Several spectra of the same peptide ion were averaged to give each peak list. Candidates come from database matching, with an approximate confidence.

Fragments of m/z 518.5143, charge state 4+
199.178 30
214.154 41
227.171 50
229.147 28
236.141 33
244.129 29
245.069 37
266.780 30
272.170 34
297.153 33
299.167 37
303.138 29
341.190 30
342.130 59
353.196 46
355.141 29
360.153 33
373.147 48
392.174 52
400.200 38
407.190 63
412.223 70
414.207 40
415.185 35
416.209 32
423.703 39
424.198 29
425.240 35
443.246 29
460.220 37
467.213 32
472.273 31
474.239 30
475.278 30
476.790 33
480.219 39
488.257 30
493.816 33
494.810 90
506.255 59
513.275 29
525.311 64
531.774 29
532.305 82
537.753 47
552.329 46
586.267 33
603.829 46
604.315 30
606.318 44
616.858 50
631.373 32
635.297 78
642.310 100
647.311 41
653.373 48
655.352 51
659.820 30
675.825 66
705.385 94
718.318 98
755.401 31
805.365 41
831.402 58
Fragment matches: 718.318 = y5, 831.402 = y6 +I, 416.209 = y6^2, 537.753 = y8^2 +GW, 414.207 = b3 +RQE, 513.275 = b4 +V, 642.310 = b5 +E, 755.401 = b6 +I, 586.267 = y4-NH3
Leading candidate: RQEVEIIEGWIDQYHR
Match probability: 90%
Not ruled out: none
Modifications: none; Chemical formula: C92H139N27O28; Monoisotopic mass: 2070.0283 Da; Cleavages seen: 7 of 15

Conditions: The sample material stems from Zea mays. The fragmentation method was CID.